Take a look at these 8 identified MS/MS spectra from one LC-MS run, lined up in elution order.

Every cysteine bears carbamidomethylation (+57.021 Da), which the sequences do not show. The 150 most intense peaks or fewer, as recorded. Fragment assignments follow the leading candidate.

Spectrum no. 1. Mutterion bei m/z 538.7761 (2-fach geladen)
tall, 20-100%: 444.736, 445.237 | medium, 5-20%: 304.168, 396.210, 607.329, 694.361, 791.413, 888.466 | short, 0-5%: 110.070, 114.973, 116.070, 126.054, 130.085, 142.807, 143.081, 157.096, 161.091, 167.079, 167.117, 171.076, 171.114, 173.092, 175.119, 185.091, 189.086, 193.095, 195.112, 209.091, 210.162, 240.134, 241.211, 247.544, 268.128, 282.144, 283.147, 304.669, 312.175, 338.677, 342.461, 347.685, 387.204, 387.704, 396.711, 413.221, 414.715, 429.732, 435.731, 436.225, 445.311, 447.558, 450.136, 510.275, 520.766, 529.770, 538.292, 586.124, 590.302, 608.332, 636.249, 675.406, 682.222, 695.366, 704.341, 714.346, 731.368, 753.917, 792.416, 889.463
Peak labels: 175.119 -> y1+ +R | 312.175 -> y2+ +H | 413.221 -> y3+ +T | 510.275 -> y4+ +P | 607.329 -> y5+ +P | 304.168 -> y5++ | 694.361 -> y6+ +S | 347.685 -> y6++ | 791.413 -> y7+ +P | 396.210 -> y7++ | 888.466 -> y8+ +P | 444.736 -> y8++ | 189.086 -> b2+ +ST | 590.302 -> y5-NH3+ | 338.677 -> y6-H2O++ | 387.204 -> y7-H2O++ | 435.731 -> y8-H2O++ | 436.225 -> y8-NH3++ | 171.076 -> b2-H2O+ | 268.128 -> b3-H2O+ | 161.091 -> a2+ | 529.770 -> prec-H2O++ | 157.096 -> internal PS-CO | 167.079 -> internal PS-H2O | 167.117 -> internal PP-CO | 185.091 -> internal PS | 195.112 -> internal PP | 282.144 -> internal PPS | 110.070 -> H immonium | 283.147 -> internal PPS M+1 | 304.669 -> y5++ M+1 | 387.704 -> y7-H2O++ M+1 | 396.711 -> y7++ M+1 | 445.237 -> y8++ M+1 | 608.332 -> y5+ M+1 | 695.366 -> y6+ M+1 | 792.416 -> y7+ M+1 | 889.463 -> y8+ M+1
Top hit: STPPSPPTHR (very strong, 99%)
Molecular formula: C46H73N15O15
Order not shown by the fragments: S1-T2

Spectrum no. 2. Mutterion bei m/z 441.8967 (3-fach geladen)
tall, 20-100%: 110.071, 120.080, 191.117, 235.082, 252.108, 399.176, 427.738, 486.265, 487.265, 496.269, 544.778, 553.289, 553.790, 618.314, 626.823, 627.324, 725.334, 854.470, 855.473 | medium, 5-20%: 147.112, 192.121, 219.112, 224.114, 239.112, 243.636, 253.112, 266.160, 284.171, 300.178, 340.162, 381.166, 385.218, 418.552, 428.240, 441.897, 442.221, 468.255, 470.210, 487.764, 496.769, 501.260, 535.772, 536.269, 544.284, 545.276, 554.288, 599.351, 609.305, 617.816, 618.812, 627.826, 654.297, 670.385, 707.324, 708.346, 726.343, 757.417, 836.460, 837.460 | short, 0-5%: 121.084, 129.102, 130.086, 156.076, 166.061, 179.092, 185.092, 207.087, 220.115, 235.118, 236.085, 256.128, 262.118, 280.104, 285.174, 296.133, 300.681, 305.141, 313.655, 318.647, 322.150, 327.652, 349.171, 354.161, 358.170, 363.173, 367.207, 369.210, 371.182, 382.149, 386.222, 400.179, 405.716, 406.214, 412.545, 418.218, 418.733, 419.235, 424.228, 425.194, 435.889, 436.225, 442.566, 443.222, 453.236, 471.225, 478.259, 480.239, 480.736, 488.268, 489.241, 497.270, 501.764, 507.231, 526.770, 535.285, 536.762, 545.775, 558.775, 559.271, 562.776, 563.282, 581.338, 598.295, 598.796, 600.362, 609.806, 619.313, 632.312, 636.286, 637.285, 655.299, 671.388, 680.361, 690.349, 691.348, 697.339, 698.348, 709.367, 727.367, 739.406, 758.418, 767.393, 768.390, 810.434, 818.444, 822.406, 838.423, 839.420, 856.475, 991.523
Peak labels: 147.112 -> y1+ +K | 284.171 -> y2+ +H | 385.218 -> y3+ +T | 486.265 -> y4+ +T | 243.636 -> y4++ | 599.351 -> y5+ +L | 300.178 -> y5++ | 670.385 -> y6+ +A | 757.417 -> y7+ +S | 854.470 -> y8+ +P | 427.738 -> y8++ | 991.523 -> y9+ +H | 496.269 -> y9++ | 553.289 -> y10++ +N | 626.823 -> y11++ +F | 418.218 -> y11+++ | 219.112 -> b2+ +AF | 470.210 -> b4+ +NH | 654.297 -> b6+ +PS | 327.652 -> b6++ | 725.334 -> b7+ +A | 363.173 -> b7++ | 838.423 -> b8+ +L | 129.102 -> y1-H2O+ | 130.086 -> y1-NH3+ | 266.160 -> y2-H2O+ | 367.207 -> y3-H2O+ | 468.255 -> y4-H2O+ | 581.338 -> y5-H2O+ | 739.406 -> y7-H2O+ | 836.460 -> y8-H2O+ | 418.733 -> y8-H2O++ | 544.284 -> y10-H2O++ | 544.778 -> y10-NH3++ | 617.816 -> y11-H2O++ | 618.314 -> y11-NH3++ | 636.286 -> b6-H2O+ | 318.647 -> b6-H2O++ | 707.324 -> b7-H2O+ | 191.117 -> a2+ | 442.221 -> a4+ | 697.339 -> a7+ | 435.889 -> prec-H2O+++ | 441.897 -> prec+++ | 185.092 -> internal PS | 224.114 -> internal NH-CO | 235.118 -> internal HP | 239.112 -> internal TH | 252.108 -> internal NH | 256.128 -> internal PSA | 262.118 -> internal FN | 322.150 -> internal HPS | 340.162 -> internal TTH | 369.210 -> internal PSAL | 399.176 -> internal FNH | 110.071 -> H immonium | 120.080 -> F immonium | 121.084 -> F immonium M+1 | 192.121 -> a2+ M+1 | 220.115 -> b2+ M+1 | 253.112 -> internal NH M+1 | 285.174 -> y2+ M+1 | 300.681 -> y5++ M+1 | 386.222 -> y3+ M+1 | 400.179 -> internal FNH M+1 | 418.552 -> y11+++ M+1 | 419.235 -> y8-H2O++ M+1 | 428.240 -> y8++ M+1 | 436.225 -> prec-H2O+++ M+1 | 443.222 -> a4+ M+1 | 487.265 -> y4+ M+1 | 488.268 -> y4+ M+2 | 496.769 -> y9++ M+1 | 497.270 -> y9++ M+2 | 545.276 -> y10-NH3++ M+1 | 545.775 -> y10-NH3++ M+2 | 553.790 -> y10++ M+1 | 554.288 -> y10++ M+2 | 618.812 -> y11-NH3++ M+1 | 619.313 -> y11-NH3++ M+2 | 627.324 -> y11++ M+1 | 627.826 -> y11++ M+2 | 637.285 -> b6-H2O+ M+1 | 655.299 -> b6+ M+1 | 671.388 -> y6+ M+1 | 698.348 -> a7+ M+1 | 726.343 -> b7+ M+1 | 758.418 -> y7+ M+1 | 837.460 -> y8-H2O+ M+1 | 839.420 -> b8+ M+1 | 855.473 -> y8+ M+1 | 856.475 -> y8+ M+2
Top hit: AFNHPSALTTHK (very strong, 99%)
Molecular formula: C59H90N18O17
Order not shown by the fragments: none

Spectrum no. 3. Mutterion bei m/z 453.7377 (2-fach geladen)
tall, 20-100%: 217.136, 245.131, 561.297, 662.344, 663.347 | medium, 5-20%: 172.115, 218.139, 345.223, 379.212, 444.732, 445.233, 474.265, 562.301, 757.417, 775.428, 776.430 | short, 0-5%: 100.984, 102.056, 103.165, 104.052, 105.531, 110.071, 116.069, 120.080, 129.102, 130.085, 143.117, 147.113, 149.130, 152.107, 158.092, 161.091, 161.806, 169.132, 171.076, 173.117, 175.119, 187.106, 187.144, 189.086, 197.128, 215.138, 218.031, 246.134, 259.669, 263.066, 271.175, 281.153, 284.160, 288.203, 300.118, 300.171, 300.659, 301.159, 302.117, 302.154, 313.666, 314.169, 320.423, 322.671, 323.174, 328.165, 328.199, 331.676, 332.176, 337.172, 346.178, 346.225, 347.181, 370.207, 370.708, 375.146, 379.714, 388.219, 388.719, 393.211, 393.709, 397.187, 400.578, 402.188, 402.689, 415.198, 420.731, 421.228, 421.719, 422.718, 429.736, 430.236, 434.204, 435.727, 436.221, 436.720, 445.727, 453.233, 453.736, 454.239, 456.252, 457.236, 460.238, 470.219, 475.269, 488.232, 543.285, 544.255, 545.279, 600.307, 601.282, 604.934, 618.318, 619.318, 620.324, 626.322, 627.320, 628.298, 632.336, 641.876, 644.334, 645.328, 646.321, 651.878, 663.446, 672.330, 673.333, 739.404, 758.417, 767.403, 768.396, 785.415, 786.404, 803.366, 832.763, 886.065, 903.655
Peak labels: 175.119 -> y1+ +R | 288.203 -> y2+ +L | 345.223 -> y3+ +G | 474.265 -> y4+ +E | 561.297 -> y5+ +S | 281.153 -> y5++ | 662.344 -> y6+ +T | 331.676 -> y6++ | 775.428 -> y7+ +L | 388.219 -> y7++ | 245.131 -> b2+ +ML | 346.178 -> b3+ +T | 158.092 -> y1-NH3+ | 271.175 -> y2-NH3+ | 328.199 -> y3-NH3+ | 456.252 -> y4-H2O+ | 457.236 -> y4-NH3+ | 543.285 -> y5-H2O+ | 644.334 -> y6-H2O+ | 322.671 -> y6-H2O++ | 757.417 -> y7-H2O+ | 379.212 -> y7-H2O++ | 328.165 -> b3-H2O+ | 415.198 -> b4-H2O+ | 217.136 -> a2+ | 444.732 -> prec-H2O++ | 453.736 -> prec++ | 161.091 -> internal TS-CO | 171.076 -> internal TS-H2O | 187.144 -> internal LT-CO | 189.086 -> internal TS | 197.128 -> internal LT-H2O | 215.138 -> internal LT | 102.056 -> E immonium | 104.052 -> M immonium | 218.139 -> a2+ M+1 | 246.134 -> b2+ M+1 | 323.174 -> y6-H2O++ M+1 | 332.176 -> y6++ M+1 | 346.225 -> y3+ M+1 | 347.181 -> b3+ M+1 | 379.714 -> y7-H2O++ M+1 | 388.719 -> y7++ M+1 | 445.233 -> prec-H2O++ M+1 | 454.239 -> prec++ M+1 | 475.269 -> y4+ M+1 | 562.301 -> y5+ M+1 | 663.347 -> y6+ M+1 | 758.417 -> y7-H2O+ M+1 | 776.430 -> y7+ M+1
Top hit: MLTSEGLR (very strong, 99%)
Molecular formula: C37H67N11O13S
Order not shown by the fragments: none

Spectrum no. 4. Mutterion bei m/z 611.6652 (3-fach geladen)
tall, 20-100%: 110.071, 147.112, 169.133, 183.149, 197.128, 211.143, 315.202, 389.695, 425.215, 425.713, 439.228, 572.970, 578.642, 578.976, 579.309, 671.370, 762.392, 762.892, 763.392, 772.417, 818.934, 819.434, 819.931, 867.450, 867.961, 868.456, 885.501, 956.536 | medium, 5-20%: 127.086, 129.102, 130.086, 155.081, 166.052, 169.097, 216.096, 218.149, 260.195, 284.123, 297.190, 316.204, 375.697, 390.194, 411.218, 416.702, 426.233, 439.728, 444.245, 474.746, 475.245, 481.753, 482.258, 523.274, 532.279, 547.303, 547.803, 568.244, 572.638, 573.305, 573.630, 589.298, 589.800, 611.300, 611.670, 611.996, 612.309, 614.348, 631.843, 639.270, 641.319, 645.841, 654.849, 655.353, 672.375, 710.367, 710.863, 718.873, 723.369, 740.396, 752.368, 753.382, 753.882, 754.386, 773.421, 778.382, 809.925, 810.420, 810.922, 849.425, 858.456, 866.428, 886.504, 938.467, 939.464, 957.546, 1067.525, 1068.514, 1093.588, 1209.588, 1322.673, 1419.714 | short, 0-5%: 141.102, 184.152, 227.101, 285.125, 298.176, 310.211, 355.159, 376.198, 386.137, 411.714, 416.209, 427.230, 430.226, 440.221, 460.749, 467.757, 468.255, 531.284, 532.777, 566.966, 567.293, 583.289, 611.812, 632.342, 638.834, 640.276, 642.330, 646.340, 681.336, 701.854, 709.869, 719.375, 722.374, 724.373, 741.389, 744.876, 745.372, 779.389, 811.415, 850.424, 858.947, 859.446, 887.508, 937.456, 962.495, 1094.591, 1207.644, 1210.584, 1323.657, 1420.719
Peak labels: 147.112 -> y1+ +K | 218.149 -> y2+ +A | 315.202 -> y3+ +P | 444.245 -> y4+ +E | 614.348 -> y6+ +GL | 671.370 -> y7+ +G | 772.417 -> y8+ +T | 885.501 -> y9+ +L | 956.536 -> y10+ +A | 1093.588 -> y11+ +H | 547.303 -> y11++ | 1207.644 -> y12+ +N | 654.849 -> y13++ +T | 718.873 -> y14++ +Q | 762.392 -> y15++ +S | 818.934 -> y16++ +L | 578.642 -> y17+++ +P | 197.128 -> b2+ +VP | 310.211 -> b3+ +L | 740.396 -> b7+ | 439.228 -> b8++ +H | 474.746 -> b9++ +A | 531.284 -> b10++ +L | 638.834 -> b13++ +TGG | 129.102 -> y1-H2O+ | 130.086 -> y1-NH3+ | 297.190 -> y3-H2O+ | 298.176 -> y3-NH3+ | 426.233 -> y4-H2O+ | 645.841 -> y13-H2O++ | 1419.714 -> y14-NH3+ | 709.869 -> y14-H2O++ | 710.367 -> y14-NH3++ | 753.382 -> y15-H2O++ | 753.882 -> y15-NH3++ | 809.925 -> y16-H2O++ | 810.420 -> y16-NH3++ | 858.456 -> y17-H2O++ | 858.947 -> y17-NH3++ | 722.374 -> b7-H2O+ | 723.369 -> b7-NH3+ | 430.226 -> b8-H2O++ | 169.133 -> a2+ | 141.102 -> internal PA-CO | 169.097 -> internal PA | 183.149 -> internal PL-CO | 211.143 -> internal PL | 216.096 -> internal SQ | 227.101 -> internal EP | 641.319 -> internal PLSQTN | 110.071 -> H immonium | 184.152 -> internal PL-CO M+1 | 316.204 -> y3+ M+1 | 439.728 -> b8++ M+1 | 475.245 -> b9++ M+1 | 547.803 -> y11++ M+1 | 578.976 -> y17+++ M+1 | 579.309 -> y17+++ M+2 | 646.340 -> y13-H2O++ M+1 | 655.353 -> y13++ M+1 | 672.375 -> y7+ M+1 | 710.863 -> y14-NH3++ M+1 | 719.375 -> y14++ M+1 | 724.373 -> b7-NH3+ M+1 | 754.386 -> y15-NH3++ M+1 | 762.892 -> y15++ M+1 | 763.392 -> y15++ M+2 | 773.421 -> y8+ M+1 | 810.922 -> y16-NH3++ M+1 | 819.434 -> y16++ M+1 | 819.931 -> y16++ M+2 | 859.446 -> y17-NH3++ M+1 | 886.504 -> y9+ M+1 | 887.508 -> y9+ M+2 | 957.546 -> y10+ M+1 | 1094.591 -> y11+ M+1 | 1420.719 -> y14-NH3+ M+1
Top hit: VPLSQTNHALTGGLEPAK (very strong, 99%)
Molecular formula: C80H133N23O26
Order not shown by the fragments: none

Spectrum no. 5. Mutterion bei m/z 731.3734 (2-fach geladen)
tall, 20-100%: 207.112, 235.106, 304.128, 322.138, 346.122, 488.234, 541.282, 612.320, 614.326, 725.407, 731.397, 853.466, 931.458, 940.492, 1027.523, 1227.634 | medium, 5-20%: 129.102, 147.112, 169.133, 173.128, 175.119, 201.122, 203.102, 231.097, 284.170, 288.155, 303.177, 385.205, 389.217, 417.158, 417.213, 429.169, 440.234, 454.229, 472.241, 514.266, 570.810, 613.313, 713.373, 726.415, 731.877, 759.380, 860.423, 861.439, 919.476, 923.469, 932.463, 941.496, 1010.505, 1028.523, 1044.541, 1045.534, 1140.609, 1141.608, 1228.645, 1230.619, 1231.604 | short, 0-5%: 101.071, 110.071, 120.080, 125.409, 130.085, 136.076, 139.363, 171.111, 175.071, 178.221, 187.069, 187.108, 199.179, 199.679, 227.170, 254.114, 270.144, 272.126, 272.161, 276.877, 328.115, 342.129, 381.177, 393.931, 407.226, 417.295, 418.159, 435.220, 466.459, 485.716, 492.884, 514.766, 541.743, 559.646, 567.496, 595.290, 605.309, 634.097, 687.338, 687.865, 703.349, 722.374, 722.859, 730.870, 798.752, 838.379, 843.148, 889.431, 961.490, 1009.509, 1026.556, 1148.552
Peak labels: 175.119 -> y1+ +R | 303.177 -> y2+ +Q | 440.234 -> y3+ +H | 541.282 -> y4+ +T | 612.320 -> y5+ +A | 725.407 -> y6+ +L | 853.466 -> y7+ +Q | 940.492 -> y8+ +S | 1027.523 -> y9+ +S | 514.266 -> y9++ | 1140.609 -> y10+ +I | 570.810 -> y10++ | 1227.634 -> y11+ +S | 614.326 -> y11++ | 687.865 -> y12++ +F | 235.106 -> b2+ +SF | 322.138 -> b3+ +S | 435.220 -> b4+ +I | 595.290 -> y5-NH3+ | 923.469 -> y8-NH3+ | 1009.509 -> y9-H2O+ | 1010.505 -> y9-NH3+ | 605.309 -> y11-H2O++ | 304.128 -> b3-H2O+ | 417.213 -> b4-H2O+ | 207.112 -> a2+ | 407.226 -> a4+ | 722.374 -> prec-H2O++ | 722.859 -> prec-NH3++ | 173.128 -> internal SI-CO | 175.071 -> internal SS | 201.122 -> internal SI | 270.144 -> internal SIS-H2O | 288.155 -> internal SIS | 101.071 -> Q immonium | 110.071 -> H immonium | 120.080 -> F immonium | 514.766 -> y9++ M+1 | 726.415 -> y6+ M+1 | 941.496 -> y8+ M+1 | 1028.523 -> y9+ M+1 | 1141.608 -> y10+ M+1 | 1228.645 -> y11+ M+1
Top hit: SFSISSQLATHQR (very strong, 99%)
Molecular formula: C62H100N20O21
Order not shown by the fragments: none
Another precursor seems to contribute: TEDAIATFNVDHK (2+), giving 147.112 -> y1+ | 231.097 -> b2+ | 284.170 -> y2+ | 346.122 -> b3+ | 417.158 -> b4+ | 759.380 -> y6+ | 860.423 -> y7+ | 931.458 -> y8+ | 1044.541 -> y9+

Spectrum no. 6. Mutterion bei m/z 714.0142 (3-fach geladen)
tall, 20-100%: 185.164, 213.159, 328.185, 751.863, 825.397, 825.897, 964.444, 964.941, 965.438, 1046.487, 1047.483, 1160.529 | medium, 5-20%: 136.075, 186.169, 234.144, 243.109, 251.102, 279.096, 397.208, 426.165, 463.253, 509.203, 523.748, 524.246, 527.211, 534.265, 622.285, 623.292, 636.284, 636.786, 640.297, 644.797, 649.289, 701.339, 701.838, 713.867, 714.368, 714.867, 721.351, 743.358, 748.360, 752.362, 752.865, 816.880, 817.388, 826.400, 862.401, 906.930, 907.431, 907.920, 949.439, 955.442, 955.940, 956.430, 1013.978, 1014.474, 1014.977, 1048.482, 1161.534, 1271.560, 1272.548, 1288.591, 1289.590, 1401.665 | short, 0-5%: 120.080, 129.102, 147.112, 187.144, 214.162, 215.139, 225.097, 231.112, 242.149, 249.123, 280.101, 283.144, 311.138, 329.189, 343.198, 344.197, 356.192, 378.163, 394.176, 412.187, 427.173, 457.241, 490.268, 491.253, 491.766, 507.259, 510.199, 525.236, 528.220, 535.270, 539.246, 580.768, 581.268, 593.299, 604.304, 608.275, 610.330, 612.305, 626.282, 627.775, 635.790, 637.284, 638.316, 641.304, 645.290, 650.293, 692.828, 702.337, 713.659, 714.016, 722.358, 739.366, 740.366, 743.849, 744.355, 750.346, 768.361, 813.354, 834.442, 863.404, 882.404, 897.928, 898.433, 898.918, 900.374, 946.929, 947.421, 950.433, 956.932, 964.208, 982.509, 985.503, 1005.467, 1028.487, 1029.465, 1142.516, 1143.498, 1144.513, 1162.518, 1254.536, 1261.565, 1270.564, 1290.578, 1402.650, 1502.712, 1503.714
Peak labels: 147.112 -> y1+ +K | 234.144 -> y2+ +S | 397.208 -> y3+ +Y | 534.265 -> y4+ +H | 649.289 -> y5+ +D | 748.360 -> y6+ +V | 862.401 -> y7+ +N | 949.439 -> y8+ +S | 1046.487 -> y9+ +P | 523.748 -> y9++ | 1160.529 -> y10+ +N | 580.768 -> y10++ | 1288.591 -> y11+ +Q | 644.797 -> y11++ | 1401.665 -> y12+ +I | 701.339 -> y12++ | 1502.712 -> y13+ +T | 751.863 -> y13++ | 825.397 -> y14++ +F | 906.930 -> y15++ +Y | 964.444 -> y16++ +D | 1013.978 -> y17++ +V | 213.159 -> b2+ +IV | 328.185 -> b3+ +D | 491.253 -> b4+ +Y | 638.316 -> b5+ +F | 739.366 -> b6+ +T | 129.102 -> y1-H2O+ | 1029.465 -> y9-NH3+ | 1142.516 -> y10-H2O+ | 1143.498 -> y10-NH3+ | 1271.560 -> y11-NH3+ | 635.790 -> y11-H2O++ | 636.284 -> y11-NH3++ | 692.828 -> y12-NH3++ | 816.880 -> y14-NH3++ | 897.928 -> y15-H2O++ | 955.442 -> y16-H2O++ | 1005.467 -> y17-NH3++ | 721.351 -> b6-H2O+ | 834.442 -> b7-H2O+ | 185.164 -> a2+ | 463.253 -> a4+ | 714.016 -> prec+++ | 187.144 -> internal TI-CO | 215.139 -> internal TI | 231.112 -> internal FT-H2O | 242.149 -> internal IQ | 243.109 -> internal QN | 249.123 -> internal FT | 251.102 -> internal YS | 279.096 -> internal DY | 283.144 -> internal YF-CO | 311.138 -> internal YF | 343.198 -> internal TIQ | 356.192 -> internal IQN | 378.163 -> internal VDY | 394.176 -> internal YFT-H2O | 412.187 -> internal YFT | 426.165 -> internal DYF | 457.241 -> internal TIQN | 490.268 -> internal FTIQ | 525.236 -> internal VDYF | 527.211 -> internal DYFT | 120.080 -> F immonium | 136.075 -> Y immonium | 186.169 -> a2+ M+1 | 214.162 -> b2+ M+1 | 280.101 -> internal DY M+1 | 329.189 -> b3+ M+1 | 524.246 -> y9++ M+1 | 535.270 -> y4+ M+1 | 581.268 -> y10++ M+1 | 636.786 -> y11-NH3++ M+1 | 637.284 -> y11-NH3++ M+2 | 650.293 -> y5+ M+1 | 701.838 -> y12++ M+1 | 702.337 -> y12++ M+2 | 722.358 -> b6-H2O+ M+1 | 740.366 -> b6+ M+1 | 752.362 -> y13++ M+1 | 752.865 -> y13++ M+2 | 817.388 -> y14-NH3++ M+1 | 825.897 -> y14++ M+1 | 826.400 -> y14++ M+2 | 863.404 -> y7+ M+1 | 898.433 -> y15-H2O++ M+1 | 907.431 -> y15++ M+1 | 955.940 -> y16-H2O++ M+1 | 964.941 -> y16++ M+1 | 965.438 -> y16++ M+2 | 1014.474 -> y17++ M+1 | 1014.977 -> y17++ M+2 | 1047.483 -> y9+ M+1 | 1048.482 -> y9+ M+2 | 1161.534 -> y10+ M+1 | 1289.590 -> y11+ M+1 | 1503.714 -> y13+ M+1
Top hit: IVDYFTIQNPSNVDHYSK (very strong, 99%)
Molecular formula: C97H142N24O31
Order not shown by the fragments: none

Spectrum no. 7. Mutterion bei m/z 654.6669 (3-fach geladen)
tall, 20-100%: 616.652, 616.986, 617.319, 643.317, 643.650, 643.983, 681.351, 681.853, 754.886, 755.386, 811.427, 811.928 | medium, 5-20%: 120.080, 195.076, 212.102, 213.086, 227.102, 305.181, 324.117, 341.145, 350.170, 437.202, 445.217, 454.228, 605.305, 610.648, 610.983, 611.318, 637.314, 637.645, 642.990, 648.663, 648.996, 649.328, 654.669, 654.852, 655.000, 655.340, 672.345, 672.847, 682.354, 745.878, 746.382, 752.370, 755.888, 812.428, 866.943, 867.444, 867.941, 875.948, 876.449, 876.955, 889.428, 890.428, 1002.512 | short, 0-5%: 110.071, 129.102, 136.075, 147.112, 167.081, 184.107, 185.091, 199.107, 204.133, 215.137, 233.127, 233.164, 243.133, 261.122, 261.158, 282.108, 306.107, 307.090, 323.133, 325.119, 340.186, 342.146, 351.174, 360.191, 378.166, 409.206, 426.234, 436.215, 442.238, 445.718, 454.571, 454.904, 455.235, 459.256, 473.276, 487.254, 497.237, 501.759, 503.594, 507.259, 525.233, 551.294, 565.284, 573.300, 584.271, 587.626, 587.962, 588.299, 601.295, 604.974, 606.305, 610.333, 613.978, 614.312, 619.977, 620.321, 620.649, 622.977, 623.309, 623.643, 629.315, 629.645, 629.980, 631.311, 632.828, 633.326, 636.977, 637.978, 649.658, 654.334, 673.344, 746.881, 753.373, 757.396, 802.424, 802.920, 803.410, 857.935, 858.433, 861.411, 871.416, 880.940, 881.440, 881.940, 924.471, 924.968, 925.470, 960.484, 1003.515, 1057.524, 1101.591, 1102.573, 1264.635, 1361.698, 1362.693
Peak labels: 147.112 -> y1+ +K | 204.133 -> y2+ +G | 305.181 -> y3+ +T | 442.238 -> y4+ +H | 605.305 -> y5+ +Y | 752.370 -> y6+ +F | 889.428 -> y7+ +H | 445.217 -> y7++ | 1002.512 -> y8+ +L | 501.759 -> y8++ | 551.294 -> y9++ +V | 1264.635 -> y10+ +Y | 632.828 -> y10++ | 1361.698 -> y11+ +P | 681.351 -> y11++ | 754.886 -> y12++ +F | 811.427 -> y13++ +L | 875.948 -> y14++ +E | 924.471 -> y15++ +P | 616.652 -> y15+++ | 212.102 -> b2+ +NP | 341.145 -> b3+ +E | 454.228 -> b4+ +L | 601.295 -> b5+ +F | 861.411 -> b7+ +PY | 960.484 -> b8+ +V | 129.102 -> y1-H2O+ | 871.416 -> y7-H2O+ | 672.345 -> y11-H2O++ | 745.878 -> y12-H2O++ | 802.424 -> y13-H2O++ | 866.943 -> y14-H2O++ | 195.076 -> b2-NH3+ | 323.133 -> b3-H2O+ | 324.117 -> b3-NH3+ | 436.215 -> b4-H2O+ | 437.202 -> b4-NH3+ | 584.271 -> b5-NH3+ | 184.107 -> a2+ | 426.234 -> a4+ | 573.300 -> a5+ | 648.663 -> prec-H2O+++ | 648.996 -> prec-NH3+++ | 654.669 -> prec+++ | 199.107 -> internal PE-CO | 215.137 -> internal EL-CO | 227.102 -> internal PE | 233.127 -> internal PY-CO | 233.164 -> internal LF-CO | 243.133 -> internal EL | 261.122 -> internal PY | 261.158 -> internal LF | 340.186 -> internal PEL | 360.191 -> internal PYV | 473.276 -> internal PYVL | 487.254 -> internal PELF | 507.259 -> internal FPYV | 610.333 -> internal PYVLH | 757.396 -> internal PYVLHF | 110.071 -> H immonium | 120.080 -> F immonium | 136.075 -> Y immonium | 325.119 -> b3-NH3+ M+1 | 342.146 -> b3+ M+1 | 445.718 -> y7++ M+1 | 455.235 -> b4+ M+1 | 606.305 -> y5+ M+1 | 616.986 -> y15+++ M+1 | 617.319 -> y15+++ M+2 | 633.326 -> y10++ M+1 | 649.328 -> prec-NH3+++ M+1 | 649.658 -> prec-NH3+++ M+2 | 655.000 -> prec+++ M+1 | 655.340 -> prec+++ M+2 | 672.847 -> y11-H2O++ M+1 | 673.344 -> y11-H2O++ M+2 | 681.853 -> y11++ M+1 | 682.354 -> y11++ M+2 | 746.382 -> y12-H2O++ M+1 | 746.881 -> y12-H2O++ M+2 | 753.373 -> y6+ M+1 | 755.386 -> y12++ M+1 | 755.888 -> y12++ M+2 | 802.920 -> y13-H2O++ M+1 | 811.928 -> y13++ M+1 | 812.428 -> y13++ M+2 | 867.444 -> y14-H2O++ M+1 | 867.941 -> y14-H2O++ M+2 | 876.449 -> y14++ M+1 | 876.955 -> y14++ M+2 | 890.428 -> y7+ M+1 | 924.968 -> y15++ M+1 | 925.470 -> y15++ M+2 | 1003.515 -> y8+ M+1 | 1362.693 -> y11+ M+1
Top hit: NPELFPYVLHFYHTGK (very strong, 99%)
Molecular formula: C96H132N22O23
Order not shown by the fragments: none

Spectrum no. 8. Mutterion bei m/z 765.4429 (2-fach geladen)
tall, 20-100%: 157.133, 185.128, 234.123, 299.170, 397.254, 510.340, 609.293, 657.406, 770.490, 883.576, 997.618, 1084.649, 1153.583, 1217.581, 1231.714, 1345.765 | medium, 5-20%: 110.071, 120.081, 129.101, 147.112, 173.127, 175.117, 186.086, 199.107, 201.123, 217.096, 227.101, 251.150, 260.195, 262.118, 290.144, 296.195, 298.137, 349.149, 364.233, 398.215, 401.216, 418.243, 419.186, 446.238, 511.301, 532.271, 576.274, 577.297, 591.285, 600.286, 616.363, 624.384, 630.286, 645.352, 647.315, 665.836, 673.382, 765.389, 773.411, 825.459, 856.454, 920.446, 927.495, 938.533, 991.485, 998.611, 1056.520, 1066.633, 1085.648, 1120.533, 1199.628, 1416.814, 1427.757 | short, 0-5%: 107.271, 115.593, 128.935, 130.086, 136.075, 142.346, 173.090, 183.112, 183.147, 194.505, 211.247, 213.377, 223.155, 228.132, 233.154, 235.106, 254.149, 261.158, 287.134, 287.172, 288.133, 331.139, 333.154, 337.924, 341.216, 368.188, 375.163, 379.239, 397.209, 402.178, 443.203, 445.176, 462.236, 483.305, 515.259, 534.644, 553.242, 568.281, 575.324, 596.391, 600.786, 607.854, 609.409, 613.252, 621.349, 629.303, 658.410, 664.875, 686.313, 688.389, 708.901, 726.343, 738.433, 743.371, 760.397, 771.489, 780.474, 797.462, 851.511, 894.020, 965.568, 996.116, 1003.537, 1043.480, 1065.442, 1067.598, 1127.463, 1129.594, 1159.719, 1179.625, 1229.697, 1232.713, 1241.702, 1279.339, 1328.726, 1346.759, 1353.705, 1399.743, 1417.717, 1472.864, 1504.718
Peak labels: 147.112 -> y1+ +K | 260.195 -> y2+ +L | 397.254 -> y3+ +H | 510.340 -> y4+ +L | 657.406 -> y5+ +F | 770.490 -> y6+ +L | 883.576 -> y7+ +L | 997.618 -> y8+ +N | 1084.649 -> y9+ +S | 1231.714 -> y10+ +F | 616.363 -> y10++ | 1345.765 -> y11+ +N | 673.382 -> y11++ | 708.901 -> y12++ +A | 185.128 -> b2+ +IA | 299.170 -> b3+ +N | 446.238 -> b4+ +F | 647.315 -> b6+ +SN | 760.397 -> b7+ +L | 129.101 -> y1-H2O+ | 130.086 -> y1-NH3+ | 1066.633 -> y9-H2O+ | 607.854 -> y10-NH3++ | 1328.726 -> y11-NH3+ | 664.875 -> y11-NH3++ | 515.259 -> b5-H2O+ | 629.303 -> b6-H2O+ | 630.286 -> b6-NH3+ | 743.371 -> b7-NH3+ | 856.454 -> b8-NH3+ | 157.133 -> a2+ | 418.243 -> a4+ | 186.086 -> internal AN | 217.096 -> internal FS-H2O | 223.155 -> internal LH-CO | 228.132 -> internal NL | 234.123 -> internal NF-CO | 235.106 -> internal FS | 251.150 -> internal LH | 261.158 -> internal LF | 262.118 -> internal NF | 331.139 -> internal NFS-H2O | 333.154 -> internal ANF | 341.216 -> internal NLL | 349.149 -> internal NFS | 364.233 -> internal LHL | 398.215 -> internal FLH | 462.236 -> internal FSNL | 511.301 -> internal LFLH | 110.071 -> H immonium | 120.081 -> F immonium | 658.410 -> y5+ M+1 | 771.489 -> y6+ M+1 | 1085.648 -> y9+ M+1 | 1232.713 -> y10+ M+1 | 1346.759 -> y11+ M+1
Top hit: IANFSNLLFLHLK (very strong, 99%)
Molecular formula: C74H116N18O17
Order not shown by the fragments: none

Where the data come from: Sample conditions: run type: standard. Ions fragmented via HCD. No biological sample was used; the peptides were synthesised.